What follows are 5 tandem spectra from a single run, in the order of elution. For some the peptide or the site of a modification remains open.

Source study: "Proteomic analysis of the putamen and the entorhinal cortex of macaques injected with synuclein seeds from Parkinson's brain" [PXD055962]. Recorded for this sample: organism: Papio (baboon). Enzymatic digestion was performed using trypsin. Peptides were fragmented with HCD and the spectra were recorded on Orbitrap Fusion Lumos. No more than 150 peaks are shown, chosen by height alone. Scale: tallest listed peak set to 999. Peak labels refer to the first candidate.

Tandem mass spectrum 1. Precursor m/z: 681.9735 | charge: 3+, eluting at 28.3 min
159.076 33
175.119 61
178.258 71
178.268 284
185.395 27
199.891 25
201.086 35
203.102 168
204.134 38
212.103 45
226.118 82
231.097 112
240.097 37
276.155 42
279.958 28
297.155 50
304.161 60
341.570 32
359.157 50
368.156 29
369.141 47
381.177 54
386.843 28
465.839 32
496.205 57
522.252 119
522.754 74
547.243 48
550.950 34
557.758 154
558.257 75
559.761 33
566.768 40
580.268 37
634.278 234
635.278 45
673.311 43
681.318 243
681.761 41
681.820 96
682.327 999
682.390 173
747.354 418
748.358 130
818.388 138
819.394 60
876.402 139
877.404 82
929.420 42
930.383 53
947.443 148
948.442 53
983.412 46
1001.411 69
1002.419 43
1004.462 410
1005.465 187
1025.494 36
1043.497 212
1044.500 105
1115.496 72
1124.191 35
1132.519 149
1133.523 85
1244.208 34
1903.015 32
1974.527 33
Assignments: y2 276.155; y3(2+) 203.102; y7 747.354; y8 818.388; y10 1043.497; y10(2+) 522.252; y19(2+) 929.420; b10 930.383; b11 1001.411; y10-18 1025.494; b11-18 983.412; a2 159.076; APQ internal 297.155; TEQ internal 359.157; y10(2+) 13C 522.754; y7 13C 748.358; y8 13C 819.394; b11 13C 1002.419; y10 13C 1044.500
Peptide: GEGDAATEQAAPQAPASSEEK, probable
Cleavages seen: 7 of 20

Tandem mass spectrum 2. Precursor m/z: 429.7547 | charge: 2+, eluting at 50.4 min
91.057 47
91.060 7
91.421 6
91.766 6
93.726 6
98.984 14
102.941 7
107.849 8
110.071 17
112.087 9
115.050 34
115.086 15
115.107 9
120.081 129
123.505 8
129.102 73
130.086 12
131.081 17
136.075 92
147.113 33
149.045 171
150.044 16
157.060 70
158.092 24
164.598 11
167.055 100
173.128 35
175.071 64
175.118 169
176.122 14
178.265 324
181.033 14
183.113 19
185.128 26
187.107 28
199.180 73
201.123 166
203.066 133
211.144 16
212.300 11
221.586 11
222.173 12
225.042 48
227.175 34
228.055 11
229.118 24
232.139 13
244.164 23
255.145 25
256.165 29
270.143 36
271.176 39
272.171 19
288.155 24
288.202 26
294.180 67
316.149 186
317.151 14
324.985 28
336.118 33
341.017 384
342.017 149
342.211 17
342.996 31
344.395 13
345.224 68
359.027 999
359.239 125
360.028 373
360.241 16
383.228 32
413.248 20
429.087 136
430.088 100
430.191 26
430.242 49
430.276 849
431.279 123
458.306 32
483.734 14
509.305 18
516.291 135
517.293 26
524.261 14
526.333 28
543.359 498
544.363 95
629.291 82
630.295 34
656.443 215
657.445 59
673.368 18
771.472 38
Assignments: y1 175.118; y2 288.202; y3 359.239; y5 543.359; y6 656.443; y7 771.472; b2 203.066; b3 316.149; y1-17 158.092; y2-17 271.176; y3-17 342.211; y4-17 413.248; y5-17 526.333; a2 175.071; a3 288.155; LAA internal 256.165; imm R-17 112.087; y1 13C 176.122; b3 13C 317.151; y3 13C 360.241; y5 13C 544.363; y6 13C 657.445
Peptide: SDLLAAIR, confident
Cleavages seen: 6 of 7

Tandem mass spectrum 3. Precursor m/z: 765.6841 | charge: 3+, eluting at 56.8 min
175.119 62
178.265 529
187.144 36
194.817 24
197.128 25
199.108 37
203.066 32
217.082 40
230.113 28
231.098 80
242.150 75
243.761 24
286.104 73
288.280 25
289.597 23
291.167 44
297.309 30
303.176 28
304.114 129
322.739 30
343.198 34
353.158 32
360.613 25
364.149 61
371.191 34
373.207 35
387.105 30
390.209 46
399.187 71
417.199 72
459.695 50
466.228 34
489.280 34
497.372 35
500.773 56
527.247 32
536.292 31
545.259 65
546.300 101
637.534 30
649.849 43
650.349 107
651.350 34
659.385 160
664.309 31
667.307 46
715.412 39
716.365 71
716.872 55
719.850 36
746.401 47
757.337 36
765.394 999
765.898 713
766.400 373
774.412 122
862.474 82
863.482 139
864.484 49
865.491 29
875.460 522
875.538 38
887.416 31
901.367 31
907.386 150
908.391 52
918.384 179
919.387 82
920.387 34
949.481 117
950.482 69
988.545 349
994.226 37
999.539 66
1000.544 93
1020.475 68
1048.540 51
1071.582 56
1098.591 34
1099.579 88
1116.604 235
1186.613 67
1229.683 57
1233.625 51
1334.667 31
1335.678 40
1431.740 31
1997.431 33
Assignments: y1 175.119; y8 918.384; y8(2+) 459.695; b4(2+) 230.113; b8 887.416; y8-17 901.367; y8 13C 919.387; y8 13C2 920.387
Peptide: DKNTPSPFIETFPEDDEASR, possible
Likely co-fragmented peptide: TELDAHFENLLAR (2+, m/z 764.89): b2 231.098; b6 667.307; y6 715.412; y7 862.474; y8 999.539

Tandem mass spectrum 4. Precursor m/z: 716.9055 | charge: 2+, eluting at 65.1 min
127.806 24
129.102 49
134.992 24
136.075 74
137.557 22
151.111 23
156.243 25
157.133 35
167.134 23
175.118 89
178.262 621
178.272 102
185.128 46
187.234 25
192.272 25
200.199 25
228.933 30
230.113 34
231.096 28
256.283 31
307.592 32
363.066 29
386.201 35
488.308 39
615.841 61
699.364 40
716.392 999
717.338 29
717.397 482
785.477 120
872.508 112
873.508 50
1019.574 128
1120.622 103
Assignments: y4 488.308; y7 785.477; y8 872.508; y9 1019.574; y10 1120.622; b2 185.128; y1-18 129.102; y11-18(2+) 615.841; a2 157.133; y8 13C 873.508
Peptide: LAQTFSPSIDILK, confident
Cleavages seen: 6 of 12

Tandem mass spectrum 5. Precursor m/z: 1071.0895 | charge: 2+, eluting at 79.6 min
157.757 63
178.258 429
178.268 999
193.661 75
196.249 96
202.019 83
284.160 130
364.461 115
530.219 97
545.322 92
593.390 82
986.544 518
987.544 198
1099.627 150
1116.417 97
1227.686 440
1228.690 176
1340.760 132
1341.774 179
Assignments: y8 986.544; y9 1099.627; y11 1227.686; y12 1340.760; b3-18 284.160; y8 13C 987.544; y11 13C 1228.690; y12 13C 1341.774
Peptide: TLSLSGNQLGALPLQLC(cam)SLR, possible